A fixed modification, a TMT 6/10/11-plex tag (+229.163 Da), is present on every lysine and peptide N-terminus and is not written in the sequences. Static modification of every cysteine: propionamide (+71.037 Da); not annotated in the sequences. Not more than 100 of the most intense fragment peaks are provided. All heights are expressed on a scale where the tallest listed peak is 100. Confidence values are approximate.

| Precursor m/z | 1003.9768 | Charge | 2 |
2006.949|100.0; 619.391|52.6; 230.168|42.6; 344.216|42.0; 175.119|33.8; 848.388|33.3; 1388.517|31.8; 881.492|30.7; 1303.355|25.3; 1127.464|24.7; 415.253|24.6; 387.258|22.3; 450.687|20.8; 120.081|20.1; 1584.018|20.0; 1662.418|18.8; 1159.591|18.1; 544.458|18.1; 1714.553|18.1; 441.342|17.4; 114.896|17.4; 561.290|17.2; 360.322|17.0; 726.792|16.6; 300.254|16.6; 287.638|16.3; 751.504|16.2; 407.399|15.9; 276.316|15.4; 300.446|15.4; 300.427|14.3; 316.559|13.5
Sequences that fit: {"NACGSDYDFDVFVVR": 0.90}
PTMs: only the fixed ones | Molecular formula: C86[13C]4H132N21[15N]O28S | Calculated mass: 2005.9407 Da | Precursor error: -0.8 ppm | Intensity explained: 47% | Cleavages seen: 6 of 14 | Organism: Mus musculus | Measured neutral mass: 2005.939 Da | Order not fixed by the main ion series: C3-D6, Y7-D8, F9-D10, V11-V14
Explained peaks: 120.081 [immonium F], 175.119 [y1], 344.216 [b1], 387.258 [a2], 415.253 [b2], 619.391 [y5], 848.388 [b6], 881.492 [y7], 1159.591 [y9], 2006.949 [precursor]

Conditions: The sample is from Mus musculus. Recorded for this sample: material: brain myelin; mixed conditions: wild type and FA2H knockout at 6, 13 and 17 months. Digested with trypsin. These spectra were measured on LTQ Orbitrap Velos. These are deconvoluted peaks, so an ion of higher charge, the precursor included, can appear at its 1+ m/z.